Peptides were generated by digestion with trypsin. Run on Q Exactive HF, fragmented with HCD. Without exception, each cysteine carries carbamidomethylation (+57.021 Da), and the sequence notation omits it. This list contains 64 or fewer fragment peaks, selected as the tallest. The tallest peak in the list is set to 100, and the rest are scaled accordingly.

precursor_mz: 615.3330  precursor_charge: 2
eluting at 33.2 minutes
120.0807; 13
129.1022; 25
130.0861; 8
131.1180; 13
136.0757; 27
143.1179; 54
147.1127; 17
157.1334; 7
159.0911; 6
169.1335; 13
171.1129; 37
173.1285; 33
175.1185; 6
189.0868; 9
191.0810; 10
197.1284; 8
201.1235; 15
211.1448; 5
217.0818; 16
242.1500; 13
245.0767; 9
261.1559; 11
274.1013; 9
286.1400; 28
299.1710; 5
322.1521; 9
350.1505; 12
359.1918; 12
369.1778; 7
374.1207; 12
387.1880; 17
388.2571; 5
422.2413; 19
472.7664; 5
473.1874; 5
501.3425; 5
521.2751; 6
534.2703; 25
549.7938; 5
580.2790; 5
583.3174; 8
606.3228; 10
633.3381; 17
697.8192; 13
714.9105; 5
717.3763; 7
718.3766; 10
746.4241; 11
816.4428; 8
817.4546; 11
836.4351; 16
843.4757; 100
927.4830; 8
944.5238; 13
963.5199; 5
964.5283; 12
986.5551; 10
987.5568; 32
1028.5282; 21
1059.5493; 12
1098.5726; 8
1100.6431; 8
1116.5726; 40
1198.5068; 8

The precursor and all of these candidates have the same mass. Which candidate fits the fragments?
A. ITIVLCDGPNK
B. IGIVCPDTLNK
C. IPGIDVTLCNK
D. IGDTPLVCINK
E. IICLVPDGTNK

The answer is D. Count the b and y ions that match: 3 for A, 5 for B, 5 for C, 14 for D and 3 for E.

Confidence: 99%
Fragment annotation:
* 147.1127 = y1+
* 261.1559 = y2+
* 534.2703 = y4+
* 633.3381 = y5+
* 746.4241 = y6+
* 843.4757 = y7+
* 422.2413 = y7++
* 944.5238 = y8+
* 472.7664 = y8++
* 1059.5493 = y9+
* 1116.5726 = y10+
* 171.1129 = b2+
* 286.1400 = b3+
* 387.1880 = b4+
* 129.1022 = y1-H2O+
* 130.0861 = y1-NH3+
* 521.2751 = y9-H2O++
* 369.1778 = b4-H2O+
* 143.1179 = a2+
* 606.3228 = prec-H2O++
* 189.0868 = int. DT-CO
* 211.1448 = int. PL
* 217.0818 = int. DT
* 274.1013 = int. GDT
Probable co-eluting peptide: LQGLVLTGSPDK/2 at m/z 614.35, with b2+ 242.1500, b3+ 299.1710, y3+ 359.1918, y7+ 717.3763, y8+ 816.4428, y10+ 986.5551